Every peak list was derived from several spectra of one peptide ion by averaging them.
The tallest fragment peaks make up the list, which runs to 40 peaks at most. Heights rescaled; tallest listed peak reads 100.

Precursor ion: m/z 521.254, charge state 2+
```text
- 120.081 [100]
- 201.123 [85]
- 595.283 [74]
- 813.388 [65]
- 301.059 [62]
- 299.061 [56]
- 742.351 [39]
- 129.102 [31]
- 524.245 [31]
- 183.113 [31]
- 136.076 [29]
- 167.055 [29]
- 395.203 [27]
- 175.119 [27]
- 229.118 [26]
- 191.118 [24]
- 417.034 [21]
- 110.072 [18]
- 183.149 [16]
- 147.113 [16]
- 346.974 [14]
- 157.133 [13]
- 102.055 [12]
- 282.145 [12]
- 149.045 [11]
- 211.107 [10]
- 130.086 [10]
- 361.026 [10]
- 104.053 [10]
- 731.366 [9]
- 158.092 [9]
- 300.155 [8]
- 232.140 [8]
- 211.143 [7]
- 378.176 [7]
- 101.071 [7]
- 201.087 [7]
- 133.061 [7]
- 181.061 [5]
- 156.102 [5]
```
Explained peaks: [(175.119, "y1 +R"), (232.140, "y2 +G"), (395.203, "y3 +Y"), (524.245, "y4 +E"), (595.283, "y5 +A"), (742.351, "y6 +F"), (813.388, "y7 +A"), (229.118, "b2 +EV"), (300.155, "b3 +A"), (158.092, "y1-NH3"), (378.176, "y3-NH3"), (211.107, "b2-H2O"), (282.145, "b3-H2O"), (102.055, "a1"), (201.123, "a2"), (201.087, "int. AE"), (120.081, "F immonium"), (136.076, "Y immonium")]
Interpretation: EVAFAEYGR [99%]
Mods: none
Bond coverage: 7 of 8
Source protein: HTH-type transcriptional regulator EbgR (ebgR, P06846)
Species: Escherichia coli
Stretches of unproven order: E1-V2

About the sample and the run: The specimen is from Escherichia coli. Spectra were acquired by HCD fragmentation.